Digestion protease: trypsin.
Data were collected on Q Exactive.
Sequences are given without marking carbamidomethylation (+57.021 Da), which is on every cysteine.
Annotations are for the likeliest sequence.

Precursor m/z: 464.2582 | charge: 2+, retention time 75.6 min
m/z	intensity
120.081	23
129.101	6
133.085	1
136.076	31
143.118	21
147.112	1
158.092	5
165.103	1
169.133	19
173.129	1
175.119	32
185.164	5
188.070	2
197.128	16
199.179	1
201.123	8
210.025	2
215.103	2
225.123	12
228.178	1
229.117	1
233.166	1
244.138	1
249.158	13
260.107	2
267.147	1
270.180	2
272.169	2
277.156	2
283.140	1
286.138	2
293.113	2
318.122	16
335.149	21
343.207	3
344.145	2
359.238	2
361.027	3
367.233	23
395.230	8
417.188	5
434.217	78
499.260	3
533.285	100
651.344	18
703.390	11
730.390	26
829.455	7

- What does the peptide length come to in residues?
  Its length is 8 residues.

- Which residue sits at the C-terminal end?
  Arginine, symbol R.

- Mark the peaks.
  y1 +R at 175.12; y2 +C at 335.15; y3 +V at 434.22; y4 +V at 533.29; y4^2 at 267.15; y6 +GL at 703.39; b2 +[-17.0265]-QL at 225.12; b4 +GL at 395.23; y1-NH3 at 158.09; y2-NH3 at 318.12; y3-NH3 at 417.19; a2 at 197.13; a4 at 367.23; int VC at 260.11; int GLV at 270.18

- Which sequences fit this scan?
  [-17.0265]-QLGLVVCR (prob. 0.99)

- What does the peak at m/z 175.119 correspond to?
  The peak at m/z 175.119 comes from y1, that is, the last residue (R), charge 1+.

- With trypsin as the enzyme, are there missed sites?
  Missed cleavages: none.

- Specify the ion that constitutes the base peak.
  You are looking at y4 at m/z 533.285, which corresponds to the last 4 residues (VVCR), charge 1+.

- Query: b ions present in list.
  b2 and b4.